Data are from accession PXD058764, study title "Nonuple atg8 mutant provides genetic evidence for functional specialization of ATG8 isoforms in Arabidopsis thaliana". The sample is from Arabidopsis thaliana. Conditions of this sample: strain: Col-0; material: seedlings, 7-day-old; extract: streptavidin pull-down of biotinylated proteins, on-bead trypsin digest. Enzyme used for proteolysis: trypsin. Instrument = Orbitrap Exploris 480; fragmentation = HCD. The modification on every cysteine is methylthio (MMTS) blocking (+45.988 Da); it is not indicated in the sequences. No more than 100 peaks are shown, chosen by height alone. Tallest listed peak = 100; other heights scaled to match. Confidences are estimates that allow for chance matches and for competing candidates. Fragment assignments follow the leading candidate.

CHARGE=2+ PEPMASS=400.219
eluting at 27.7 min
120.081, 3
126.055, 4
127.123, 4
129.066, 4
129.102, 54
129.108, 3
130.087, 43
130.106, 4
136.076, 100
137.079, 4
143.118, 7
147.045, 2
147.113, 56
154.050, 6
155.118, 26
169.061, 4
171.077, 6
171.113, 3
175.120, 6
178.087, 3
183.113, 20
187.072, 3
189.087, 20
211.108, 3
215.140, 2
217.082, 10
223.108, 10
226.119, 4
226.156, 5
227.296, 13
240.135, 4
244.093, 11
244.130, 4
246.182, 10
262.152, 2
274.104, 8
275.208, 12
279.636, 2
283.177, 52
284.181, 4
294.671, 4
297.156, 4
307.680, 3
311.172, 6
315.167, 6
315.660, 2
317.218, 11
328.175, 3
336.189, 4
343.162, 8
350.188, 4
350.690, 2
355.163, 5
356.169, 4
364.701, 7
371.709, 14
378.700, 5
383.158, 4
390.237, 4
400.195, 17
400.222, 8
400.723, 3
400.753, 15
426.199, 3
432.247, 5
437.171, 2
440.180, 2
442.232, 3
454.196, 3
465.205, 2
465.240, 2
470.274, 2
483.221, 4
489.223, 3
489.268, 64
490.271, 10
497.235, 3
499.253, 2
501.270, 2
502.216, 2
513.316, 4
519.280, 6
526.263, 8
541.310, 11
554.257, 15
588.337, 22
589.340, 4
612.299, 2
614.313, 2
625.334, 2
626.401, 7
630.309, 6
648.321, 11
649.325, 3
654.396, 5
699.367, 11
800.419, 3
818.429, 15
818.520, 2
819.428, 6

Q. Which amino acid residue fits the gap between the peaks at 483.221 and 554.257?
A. The step is 71.036; alanine (A) has residue mass 71.037 and matches it.

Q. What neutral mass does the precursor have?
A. 798.423 Da, the result of (m/z minus 1.00728) times 2.

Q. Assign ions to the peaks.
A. 147.113 is y1 +K, 246.182 is y2 +V, 317.218 is y3 +A, 432.247 is y4 +D, 489.268 is y5 +G, 588.337 is y6 +V, 294.671 is y6(2+), 336.189 is y7(2+) +T[-18.0106], 371.709 is y8(2+) +A, 129.066 is b2 +GA, 311.172 is b4 +T[-18.0106]V, 483.221 is b6 +GD, 554.257 is b7 +A, 129.102 is y1-18, 130.087 is y1-17, 283.177 is a4, 526.263 is a7, 400.222 is p(2+), 240.135 is int. T[-18.0106]VG, 244.093 is int. GDA, 343.162 is int. VGDA, 355.163 is int. T[-18.0106]VGD, 130.106 is y1-18 isotope, 284.181 is a4 isotope, 400.723 is p(2+) isotope, 490.271 is y5 isotope, 589.340 is y6 isotope

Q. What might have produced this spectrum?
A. GAT[-18.0106]VGDAVK [probable, 90%]

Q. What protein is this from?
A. Mitochondrial phosphate carrier protein 3, mitochondrial (MPT3, Q9FMU6), residues 309 to 317.